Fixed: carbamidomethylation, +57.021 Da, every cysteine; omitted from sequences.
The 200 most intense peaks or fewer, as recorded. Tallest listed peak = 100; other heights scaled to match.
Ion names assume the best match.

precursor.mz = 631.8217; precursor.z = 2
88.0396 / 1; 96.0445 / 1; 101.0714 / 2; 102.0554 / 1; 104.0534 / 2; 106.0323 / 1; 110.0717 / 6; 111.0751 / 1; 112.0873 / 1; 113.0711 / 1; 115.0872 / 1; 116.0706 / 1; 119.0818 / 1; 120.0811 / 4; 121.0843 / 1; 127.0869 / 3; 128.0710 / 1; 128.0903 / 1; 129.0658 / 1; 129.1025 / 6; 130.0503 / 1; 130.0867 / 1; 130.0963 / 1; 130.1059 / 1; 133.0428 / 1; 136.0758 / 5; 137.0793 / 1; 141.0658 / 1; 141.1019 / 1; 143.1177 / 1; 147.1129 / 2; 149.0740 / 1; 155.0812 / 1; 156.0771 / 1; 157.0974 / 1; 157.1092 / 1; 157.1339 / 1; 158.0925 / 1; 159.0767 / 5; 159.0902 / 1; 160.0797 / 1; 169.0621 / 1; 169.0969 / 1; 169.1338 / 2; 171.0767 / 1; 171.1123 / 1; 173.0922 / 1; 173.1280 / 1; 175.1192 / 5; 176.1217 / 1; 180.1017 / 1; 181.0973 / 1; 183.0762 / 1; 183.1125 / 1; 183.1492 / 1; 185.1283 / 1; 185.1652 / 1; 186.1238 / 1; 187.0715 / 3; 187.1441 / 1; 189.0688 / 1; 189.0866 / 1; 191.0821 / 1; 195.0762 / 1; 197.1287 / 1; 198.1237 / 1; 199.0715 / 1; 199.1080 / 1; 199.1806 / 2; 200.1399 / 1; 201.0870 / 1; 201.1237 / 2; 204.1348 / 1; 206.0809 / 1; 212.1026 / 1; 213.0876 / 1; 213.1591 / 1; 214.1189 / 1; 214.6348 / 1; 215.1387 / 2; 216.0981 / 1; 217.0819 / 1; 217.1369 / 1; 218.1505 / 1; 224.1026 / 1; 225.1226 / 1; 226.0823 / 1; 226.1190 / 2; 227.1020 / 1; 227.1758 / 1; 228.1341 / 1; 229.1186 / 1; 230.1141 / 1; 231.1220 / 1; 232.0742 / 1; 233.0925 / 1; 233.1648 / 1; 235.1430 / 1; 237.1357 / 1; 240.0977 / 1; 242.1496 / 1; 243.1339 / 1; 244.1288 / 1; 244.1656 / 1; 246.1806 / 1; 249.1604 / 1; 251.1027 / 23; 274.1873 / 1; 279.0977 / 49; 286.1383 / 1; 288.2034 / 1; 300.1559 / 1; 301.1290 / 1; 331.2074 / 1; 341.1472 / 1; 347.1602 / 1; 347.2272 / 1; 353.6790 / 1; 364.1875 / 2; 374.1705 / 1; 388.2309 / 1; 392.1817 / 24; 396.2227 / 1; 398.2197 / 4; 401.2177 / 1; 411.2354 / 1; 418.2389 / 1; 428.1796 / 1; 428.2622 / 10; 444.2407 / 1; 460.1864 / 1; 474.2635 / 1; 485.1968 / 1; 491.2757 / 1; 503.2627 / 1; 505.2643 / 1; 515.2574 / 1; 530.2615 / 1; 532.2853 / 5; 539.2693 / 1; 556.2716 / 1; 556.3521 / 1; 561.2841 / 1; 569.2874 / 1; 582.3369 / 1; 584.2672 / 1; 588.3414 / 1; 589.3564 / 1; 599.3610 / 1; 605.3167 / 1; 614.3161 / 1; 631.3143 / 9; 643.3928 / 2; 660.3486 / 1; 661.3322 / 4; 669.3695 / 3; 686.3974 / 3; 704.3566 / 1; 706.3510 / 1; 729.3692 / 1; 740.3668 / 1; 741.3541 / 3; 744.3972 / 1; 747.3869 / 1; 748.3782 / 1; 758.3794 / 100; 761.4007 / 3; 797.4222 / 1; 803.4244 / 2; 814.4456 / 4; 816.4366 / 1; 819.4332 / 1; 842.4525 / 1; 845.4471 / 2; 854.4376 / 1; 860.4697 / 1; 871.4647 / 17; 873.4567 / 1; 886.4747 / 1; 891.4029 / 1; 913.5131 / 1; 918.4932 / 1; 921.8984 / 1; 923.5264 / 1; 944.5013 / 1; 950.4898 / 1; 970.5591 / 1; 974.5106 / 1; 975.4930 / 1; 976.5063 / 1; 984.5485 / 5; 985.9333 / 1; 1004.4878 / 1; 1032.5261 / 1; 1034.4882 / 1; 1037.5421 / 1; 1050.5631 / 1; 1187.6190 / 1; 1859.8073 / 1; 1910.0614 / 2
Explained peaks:
88.04 → a1
102.06 → immonium E
112.09 → immonium R-NH3
129.10 → internal GV-CO
136.08 → immonium Y
137.08 → immonium Y 13C
157.10 → internal GV
157.11 → y1-H2O
158.09 → y1-NH3
175.12 → y1
176.12 → y1 13C
199.11 → internal PE-CO
199.18 → internal LL-CO
226.12 → internal SGV-H2O
227.10 → internal PE
227.18 → internal LL
244.13 → internal SGV
251.10 → a2
274.19 → y2
279.10 → b2
331.21 → y3
341.15 → internal PEN
364.19 → a3
374.17 → b3-H2O
392.18 → b3
401.22 → y4-NH3
418.24 → y4
428.18 → internal PENS
485.20 → internal PENSG
505.26 → b4
515.26 → y5-NH3
532.29 → y5
584.27 → internal PENSGV
661.33 → y6
740.37 → y7-H2O
741.35 → y7-NH3
758.38 → y7
854.44 → y8-NH3
871.46 → y8
984.55 → y9
Assignment: DYLLPENSGVR, 99%
Mods: none; Theoretical neutral mass: 1261.6303 Da; Intensity explained: 63%; Bond coverage: 9 of 10; Order not shown by the fragments: D1-Y2

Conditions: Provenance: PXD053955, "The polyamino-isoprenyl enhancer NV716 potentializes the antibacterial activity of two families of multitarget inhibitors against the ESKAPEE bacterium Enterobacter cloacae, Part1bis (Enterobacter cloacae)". The sample material stems from Enterobacter cloacae. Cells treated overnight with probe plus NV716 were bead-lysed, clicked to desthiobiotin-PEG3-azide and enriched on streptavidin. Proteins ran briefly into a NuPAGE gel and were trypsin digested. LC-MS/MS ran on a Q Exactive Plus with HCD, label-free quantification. Experimental condition: strain: ATCC 23355; material: cell lysate; extract: streptavidin enrichment of click-labelled proteins. Digest: trypsin. Instrument | Q Exactive Plus. Where isotope peaks gave a fragment's charge, it was converted to its singly charged m/z.